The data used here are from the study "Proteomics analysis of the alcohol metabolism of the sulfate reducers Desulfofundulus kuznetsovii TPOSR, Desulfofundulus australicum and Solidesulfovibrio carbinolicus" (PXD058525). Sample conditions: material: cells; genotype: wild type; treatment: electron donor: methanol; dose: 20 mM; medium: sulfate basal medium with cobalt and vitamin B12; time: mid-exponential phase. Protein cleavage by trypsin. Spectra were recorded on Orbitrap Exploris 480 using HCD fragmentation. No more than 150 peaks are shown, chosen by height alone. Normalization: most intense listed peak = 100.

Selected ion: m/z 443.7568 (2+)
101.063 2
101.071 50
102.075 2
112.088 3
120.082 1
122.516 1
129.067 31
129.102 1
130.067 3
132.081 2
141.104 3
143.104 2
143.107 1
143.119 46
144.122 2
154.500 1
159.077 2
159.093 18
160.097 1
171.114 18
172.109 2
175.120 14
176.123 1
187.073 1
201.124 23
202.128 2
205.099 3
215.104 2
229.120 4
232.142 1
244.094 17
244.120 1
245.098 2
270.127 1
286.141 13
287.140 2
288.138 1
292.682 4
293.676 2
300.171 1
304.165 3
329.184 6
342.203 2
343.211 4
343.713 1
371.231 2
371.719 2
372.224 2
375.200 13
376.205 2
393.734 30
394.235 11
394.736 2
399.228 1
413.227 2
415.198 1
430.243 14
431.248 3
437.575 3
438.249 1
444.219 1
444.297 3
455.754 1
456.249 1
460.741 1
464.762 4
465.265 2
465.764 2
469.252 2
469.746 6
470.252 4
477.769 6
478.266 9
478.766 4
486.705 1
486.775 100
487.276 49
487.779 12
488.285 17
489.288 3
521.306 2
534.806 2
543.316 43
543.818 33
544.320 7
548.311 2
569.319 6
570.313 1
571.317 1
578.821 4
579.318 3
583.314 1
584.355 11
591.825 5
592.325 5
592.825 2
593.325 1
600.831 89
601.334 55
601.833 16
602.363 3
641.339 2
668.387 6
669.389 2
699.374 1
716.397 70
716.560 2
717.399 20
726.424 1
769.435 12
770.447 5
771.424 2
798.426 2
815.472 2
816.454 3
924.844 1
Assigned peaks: immonium R-NH3 = 112.088, a2+ = 143.119, a2+ iso1 = 144.122, b2+ = 171.114, y1+ = 175.120, y1+ iso1 = 176.123, b3+ = 286.141, y2+ = 304.165, DLL internal = 342.203, a4+ = 371.231, y3+ = 375.200, y3+ iso1 = 376.205, b4+ = 399.228, y6-NH3+ = 699.374, y6+ = 716.397, y6+ iso1 = 717.399, y7+ = 815.472
What it could be:
1) AVDLLAER (99%)
Modified residues: none
Molecular formula: C38H67N11O13
Calculated mass: 885.4920 Da
Precursor error: +8.0 ppm
Explained intensity: 20%
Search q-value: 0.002
Precursor neutral mass: 885.499 Da